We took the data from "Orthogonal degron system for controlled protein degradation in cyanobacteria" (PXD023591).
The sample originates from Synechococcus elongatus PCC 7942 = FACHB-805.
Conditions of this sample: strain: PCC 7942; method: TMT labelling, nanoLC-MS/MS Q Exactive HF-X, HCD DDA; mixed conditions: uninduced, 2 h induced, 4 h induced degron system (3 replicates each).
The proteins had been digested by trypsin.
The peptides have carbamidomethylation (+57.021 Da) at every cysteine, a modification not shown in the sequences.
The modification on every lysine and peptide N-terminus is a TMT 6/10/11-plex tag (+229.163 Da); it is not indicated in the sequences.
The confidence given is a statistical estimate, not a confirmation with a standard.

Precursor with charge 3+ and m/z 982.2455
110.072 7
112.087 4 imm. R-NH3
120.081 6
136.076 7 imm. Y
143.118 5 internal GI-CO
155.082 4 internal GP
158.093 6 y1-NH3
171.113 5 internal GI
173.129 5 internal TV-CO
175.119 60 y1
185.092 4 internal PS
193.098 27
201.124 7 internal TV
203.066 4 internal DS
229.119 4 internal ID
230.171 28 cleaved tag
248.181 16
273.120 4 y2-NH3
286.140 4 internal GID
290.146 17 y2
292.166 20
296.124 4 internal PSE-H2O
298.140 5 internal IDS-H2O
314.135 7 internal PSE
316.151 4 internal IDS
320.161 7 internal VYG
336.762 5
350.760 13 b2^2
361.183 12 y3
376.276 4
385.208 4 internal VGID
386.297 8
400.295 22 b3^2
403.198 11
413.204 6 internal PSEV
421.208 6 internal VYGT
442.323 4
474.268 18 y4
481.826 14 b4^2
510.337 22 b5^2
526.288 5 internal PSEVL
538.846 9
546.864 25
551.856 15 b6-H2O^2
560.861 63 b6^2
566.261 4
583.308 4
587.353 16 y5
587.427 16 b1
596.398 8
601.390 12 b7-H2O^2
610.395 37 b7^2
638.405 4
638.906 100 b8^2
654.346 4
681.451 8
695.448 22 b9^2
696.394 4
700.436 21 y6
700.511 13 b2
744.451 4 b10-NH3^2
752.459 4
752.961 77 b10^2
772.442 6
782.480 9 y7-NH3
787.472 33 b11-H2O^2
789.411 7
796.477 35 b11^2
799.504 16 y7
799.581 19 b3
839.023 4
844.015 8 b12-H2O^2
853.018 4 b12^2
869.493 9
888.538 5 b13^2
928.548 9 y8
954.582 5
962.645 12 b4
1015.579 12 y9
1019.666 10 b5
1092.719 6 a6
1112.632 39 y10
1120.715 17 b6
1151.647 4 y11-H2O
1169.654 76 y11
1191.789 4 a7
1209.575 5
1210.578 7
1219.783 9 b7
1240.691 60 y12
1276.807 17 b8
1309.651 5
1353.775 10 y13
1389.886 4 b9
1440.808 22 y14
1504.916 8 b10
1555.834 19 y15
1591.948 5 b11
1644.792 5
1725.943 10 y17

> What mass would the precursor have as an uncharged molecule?
M = (m/z − 1.00728) × 3 = 2943.715 Da.

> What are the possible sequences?
- KLVYGTVGIDSLAGPSEVLIIADR, high

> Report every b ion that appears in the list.
b1, b2, b3, b4, b5, b6, b7, b8, b9, b10, b11, b12 and b13.

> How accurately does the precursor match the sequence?
Computed m/z 982.2423, giving +3.3 ppm error.

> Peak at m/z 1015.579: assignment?
The peak at m/z 1015.579 belongs to y9, i.e. the last 9 residues (SEVLIIADR), charge 1+.